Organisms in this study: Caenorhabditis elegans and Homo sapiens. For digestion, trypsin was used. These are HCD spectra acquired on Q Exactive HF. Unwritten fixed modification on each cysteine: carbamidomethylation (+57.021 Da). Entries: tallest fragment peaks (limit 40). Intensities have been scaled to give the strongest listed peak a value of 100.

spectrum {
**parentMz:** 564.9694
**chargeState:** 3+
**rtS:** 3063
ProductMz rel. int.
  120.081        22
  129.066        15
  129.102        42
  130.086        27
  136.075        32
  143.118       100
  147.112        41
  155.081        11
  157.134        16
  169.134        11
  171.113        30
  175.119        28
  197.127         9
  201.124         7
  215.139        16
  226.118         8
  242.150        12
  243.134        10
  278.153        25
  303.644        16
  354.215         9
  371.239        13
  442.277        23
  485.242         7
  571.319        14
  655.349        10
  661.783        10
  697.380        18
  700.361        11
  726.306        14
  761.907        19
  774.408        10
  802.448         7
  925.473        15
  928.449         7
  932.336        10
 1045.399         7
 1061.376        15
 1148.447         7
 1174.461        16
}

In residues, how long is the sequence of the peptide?
The peptide has 16 residues.

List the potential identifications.
- GLEAQRLPGAEEAPVR (0.99)

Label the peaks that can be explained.
- 175.12: y1+ +R
- 371.24: y3+ +PV
- 442.28: y4+ +A
- 571.32: y5+ +E
- 700.36: y6+ +E
- 925.47: y9+ +PGA
- 697.38: y13++
- 761.91: y14++ +E
- 171.11: b2+ +GL
- 655.35: b6+
- 354.22: y3-NH3+
- 143.12: a2+
- 129.07: internal GA
- 155.08: internal PG
- 169.13: internal PV-CO
- 197.13: internal PV
- 215.14: internal LE-CO
- 226.12: internal PGA
- 243.13: internal LE
- 485.24: internal EAQR

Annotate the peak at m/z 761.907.
Ion y14++ is the peak at m/z 761.907: the last 14 residues (EAQRLPGAEEAPVR), charge 2+.

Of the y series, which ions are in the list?
y1, y3, y4, y5, y6, y9, y13 and y14.

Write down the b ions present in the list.
b2 and b6.